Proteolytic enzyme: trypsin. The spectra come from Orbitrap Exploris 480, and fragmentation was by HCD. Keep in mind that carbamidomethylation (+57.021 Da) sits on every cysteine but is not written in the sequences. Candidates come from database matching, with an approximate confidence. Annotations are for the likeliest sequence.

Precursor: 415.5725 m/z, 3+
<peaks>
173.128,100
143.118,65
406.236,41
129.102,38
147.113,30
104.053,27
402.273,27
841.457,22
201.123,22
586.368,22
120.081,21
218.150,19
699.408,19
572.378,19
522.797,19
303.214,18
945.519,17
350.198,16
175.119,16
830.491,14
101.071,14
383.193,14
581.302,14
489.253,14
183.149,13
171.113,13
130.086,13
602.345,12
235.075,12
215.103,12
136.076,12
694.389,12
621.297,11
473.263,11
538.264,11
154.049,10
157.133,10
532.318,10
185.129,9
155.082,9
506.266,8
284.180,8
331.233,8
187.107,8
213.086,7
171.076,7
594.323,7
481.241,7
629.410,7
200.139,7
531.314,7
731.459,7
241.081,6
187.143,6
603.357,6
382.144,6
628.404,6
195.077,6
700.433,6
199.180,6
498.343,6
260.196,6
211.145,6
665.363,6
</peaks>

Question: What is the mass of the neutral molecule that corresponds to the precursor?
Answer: 1243.696 Da, obtained as 3 × (m/z − 1.00728).

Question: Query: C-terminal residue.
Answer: Lysine, K.

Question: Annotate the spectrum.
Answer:
mz,ion
173.13,a2
129.10,y1-H2O
147.11,y1
104.05,Imm-M
201.12,b2
586.37,y5
522.80,y9 2+
945.52,y8
830.49,y7
130.09,y1-NH3
473.26,y8 2+

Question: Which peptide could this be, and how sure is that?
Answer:
  TVVDMISRPVK - very strong

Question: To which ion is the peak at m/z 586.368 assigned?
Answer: That peak, m/z 586.368, is y5: the last 5 residues (SRPVK), charge 1+.